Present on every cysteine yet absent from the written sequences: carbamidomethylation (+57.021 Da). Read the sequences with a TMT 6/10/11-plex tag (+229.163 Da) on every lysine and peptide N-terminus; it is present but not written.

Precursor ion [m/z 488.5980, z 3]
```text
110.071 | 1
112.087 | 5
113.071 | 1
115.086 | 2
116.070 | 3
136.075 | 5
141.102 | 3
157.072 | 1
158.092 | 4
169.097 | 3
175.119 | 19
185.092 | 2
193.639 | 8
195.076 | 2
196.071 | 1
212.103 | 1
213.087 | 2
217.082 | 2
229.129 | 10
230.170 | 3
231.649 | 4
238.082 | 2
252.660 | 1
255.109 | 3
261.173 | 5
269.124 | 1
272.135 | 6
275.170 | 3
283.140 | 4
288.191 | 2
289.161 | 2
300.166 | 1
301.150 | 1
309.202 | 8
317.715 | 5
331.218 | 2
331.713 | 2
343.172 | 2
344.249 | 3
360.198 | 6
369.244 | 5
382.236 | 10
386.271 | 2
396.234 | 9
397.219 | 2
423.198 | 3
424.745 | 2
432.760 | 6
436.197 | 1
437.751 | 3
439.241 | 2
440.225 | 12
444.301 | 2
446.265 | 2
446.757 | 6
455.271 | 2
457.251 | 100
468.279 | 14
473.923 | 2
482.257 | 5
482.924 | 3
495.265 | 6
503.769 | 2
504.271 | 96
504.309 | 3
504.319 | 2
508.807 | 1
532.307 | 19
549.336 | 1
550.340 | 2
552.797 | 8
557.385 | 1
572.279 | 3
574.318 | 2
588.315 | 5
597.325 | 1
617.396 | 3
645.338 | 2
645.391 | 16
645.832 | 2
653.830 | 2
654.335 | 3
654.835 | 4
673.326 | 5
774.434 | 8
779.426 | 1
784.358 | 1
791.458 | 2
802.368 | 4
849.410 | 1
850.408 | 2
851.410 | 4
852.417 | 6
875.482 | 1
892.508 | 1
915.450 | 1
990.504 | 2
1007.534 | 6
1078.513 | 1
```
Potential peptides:
1. RYIETDPANR (confidence 0.99)
Monoisotopic mass: 1462.7731 Da
Error: -0.7 ppm
Intensity explained: 74%
Bonds covered: 9 of 9
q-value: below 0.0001
Precursor neutral mass: 1462.772 Da
Fragment assignments: [(175.12, "y1"), (289.16, "y2"), (360.20, "y3"), (457.25, "y4"), (229.13, "y4(2+)"), (572.28, "y5"), (673.33, "y6"), (802.37, "y7"), (915.45, "y8"), (1078.51, "y9"), (386.27, "b1"), (193.64, "b1(2+)"), (549.34, "b2"), (275.17, "b2(2+)"), (331.71, "b3(2+)"), (791.46, "b4"), (396.23, "b4(2+)"), (892.51, "b5"), (446.76, "b5(2+)"), (1007.53, "b6"), (504.27, "b6(2+)"), (552.80, "b7(2+)"), (588.32, "b8(2+)"), (645.34, "b9(2+)"), (158.09, "y1-NH3"), (272.14, "y2-NH3"), (343.17, "y3-NH3"), (439.24, "y4-H2O"), (440.23, "y4-NH3"), (784.36, "y7-H2O"), (532.31, "b2-NH3"), (645.39, "b3-NH3"), (774.43, "b4-NH3"), (875.48, "b5-NH3"), (437.75, "b5-H2O(2+)"), (990.50, "b6-NH3"), (495.27, "b6-H2O(2+)"), (482.92, "precursor-NH3(3+)"), (141.10, "internal PA-CO"), (169.10, "internal PA"), (185.09, "internal DP-CO"), (213.09, "internal DP"), (217.08, "internal TD"), (283.14, "internal PAN"), (112.09, "immonium R-NH3"), (136.08, "immonium Y"), (230.17, "tag ion")]

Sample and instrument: Taxon: Mus musculus. Sample conditions: strain: C57BL/6N; sex: male and female mixed in TMT set. Digestion protease: trypsin. Fragment spectra were generated by HCD and measured on Orbitrap Exploris 240.